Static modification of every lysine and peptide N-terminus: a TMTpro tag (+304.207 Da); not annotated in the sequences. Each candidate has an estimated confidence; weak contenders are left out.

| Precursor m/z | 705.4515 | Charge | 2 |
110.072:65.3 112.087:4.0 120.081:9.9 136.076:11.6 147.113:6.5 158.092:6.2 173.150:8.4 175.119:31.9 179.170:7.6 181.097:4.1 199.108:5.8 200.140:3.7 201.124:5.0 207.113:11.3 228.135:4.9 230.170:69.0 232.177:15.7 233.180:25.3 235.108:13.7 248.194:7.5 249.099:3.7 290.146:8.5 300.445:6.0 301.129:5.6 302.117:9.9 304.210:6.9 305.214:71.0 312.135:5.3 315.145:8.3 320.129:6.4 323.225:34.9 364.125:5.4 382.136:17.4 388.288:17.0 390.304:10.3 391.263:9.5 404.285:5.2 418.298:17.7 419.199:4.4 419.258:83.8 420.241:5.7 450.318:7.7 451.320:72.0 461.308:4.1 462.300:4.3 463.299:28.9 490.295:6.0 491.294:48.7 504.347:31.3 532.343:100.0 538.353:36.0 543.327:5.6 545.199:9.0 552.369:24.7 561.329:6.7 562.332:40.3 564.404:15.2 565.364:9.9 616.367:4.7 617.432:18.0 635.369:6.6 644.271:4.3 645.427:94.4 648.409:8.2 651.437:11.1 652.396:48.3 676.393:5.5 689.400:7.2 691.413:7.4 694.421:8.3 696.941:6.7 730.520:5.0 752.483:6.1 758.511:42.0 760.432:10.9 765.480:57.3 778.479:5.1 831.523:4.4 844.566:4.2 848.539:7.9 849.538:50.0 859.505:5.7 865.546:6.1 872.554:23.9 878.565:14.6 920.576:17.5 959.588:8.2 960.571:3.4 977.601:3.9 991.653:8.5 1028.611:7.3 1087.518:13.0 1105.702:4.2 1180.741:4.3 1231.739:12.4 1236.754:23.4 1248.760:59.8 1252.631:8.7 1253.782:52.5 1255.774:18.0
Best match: NLILNSK
Conf.: confident, 98%
Calculated monoisotopic mass: 1408.8899 Da; Precursor mass error: -1.0 ppm; Matched intensity: 40%; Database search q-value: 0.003; Source protein: Microtubule-actin cross-linking factor 1, isoforms 1/2/3/4/5 (MACF1, Q9UPN3); Species: Homo sapiens; Observed mass: 1408.888 Da; Residues the ladder does not order: none
Peak labels:
532.34  b2
645.43  b3
419.26  b1
451.32  y1
305.21  cleaved tag
765.48  y4
652.40  y3
758.51  b4
538.35  y2
504.35  a2
872.55  b5
617.43  a3
878.57  y5
391.26  a1
991.65  y6
959.59  b6
696.94  prec-NH3^2
635.37  y3-NH3
730.52  a4

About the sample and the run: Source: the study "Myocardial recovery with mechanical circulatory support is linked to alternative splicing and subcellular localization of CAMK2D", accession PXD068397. The analysed material came from Homo sapiens. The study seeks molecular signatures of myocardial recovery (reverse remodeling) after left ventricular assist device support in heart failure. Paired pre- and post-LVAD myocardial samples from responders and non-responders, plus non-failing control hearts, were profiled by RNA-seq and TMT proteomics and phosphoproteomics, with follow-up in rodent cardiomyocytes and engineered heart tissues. The sample was digested using trypsin. Which instrument? Q Exactive HF-X. Fragments with a clear isotope pattern were recalculated as singly charged ions.